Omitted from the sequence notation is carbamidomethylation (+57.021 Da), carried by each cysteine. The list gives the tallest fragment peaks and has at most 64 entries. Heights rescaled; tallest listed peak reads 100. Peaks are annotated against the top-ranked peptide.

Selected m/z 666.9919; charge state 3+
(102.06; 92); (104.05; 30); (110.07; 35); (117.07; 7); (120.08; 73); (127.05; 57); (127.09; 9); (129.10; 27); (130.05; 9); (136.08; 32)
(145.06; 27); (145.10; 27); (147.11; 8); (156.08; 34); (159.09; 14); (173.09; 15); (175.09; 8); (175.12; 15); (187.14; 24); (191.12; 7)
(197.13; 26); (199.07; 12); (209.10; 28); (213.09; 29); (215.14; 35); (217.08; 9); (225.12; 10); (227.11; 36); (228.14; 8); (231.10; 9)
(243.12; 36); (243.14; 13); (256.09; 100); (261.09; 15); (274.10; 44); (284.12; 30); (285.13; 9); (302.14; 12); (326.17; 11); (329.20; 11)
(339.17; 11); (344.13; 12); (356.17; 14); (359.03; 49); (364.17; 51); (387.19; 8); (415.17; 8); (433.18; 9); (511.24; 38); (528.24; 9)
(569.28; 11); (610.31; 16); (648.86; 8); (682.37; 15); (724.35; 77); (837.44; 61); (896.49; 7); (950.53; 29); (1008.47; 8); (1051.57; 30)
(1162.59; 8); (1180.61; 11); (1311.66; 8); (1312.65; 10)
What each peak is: 156.08 y1 | 227.11 y2 | 364.17 y3 | 511.24 y4 | 610.31 y5 | 724.35 y6 | 837.44 y7 | 950.53 y8 | 1051.57 y9 | 1180.61 y10 | 1311.66 y11 | 145.06 b2 | 274.10 b3 | 387.19 b4 | 209.10 y2-H2O | 127.05 b2-H2O | 256.09 b3-H2O | 117.07 a2 | 145.10 internal TA-CO | 173.09 internal TA | 187.14 internal TL-CO | 197.13 internal TL-H2O | 199.07 internal SE-H2O | 213.09 internal ET-H2O | 215.14 internal TL | 217.08 internal SE | 228.14 internal IN | 231.10 internal ET | 261.09 internal ME | 284.12 internal ETA-H2O | 285.13 internal FH | 302.14 internal ETA | 356.17 internal FHA | 433.18 internal ETAM | 102.06 E immonium | 104.05 M immonium | 110.07 H immonium | 120.08 F immonium | 1312.65 y11 iso1
Peptide call: GSELETAMETLINVFHAH (0.99)
Modified residues: none
Precursor error: +1.1 ppm
Share of listed intensity explained: 77%
Protein match: Protein S100-A1 (S100A1, P23297)
Location: 2-19
Taxon: Homo sapiens

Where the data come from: The sample is from Homo sapiens. Conditions of this sample: material: kidney tissue; method: LC-MS/MS, Q Exactive HF. Peptides were fragmented with HCD.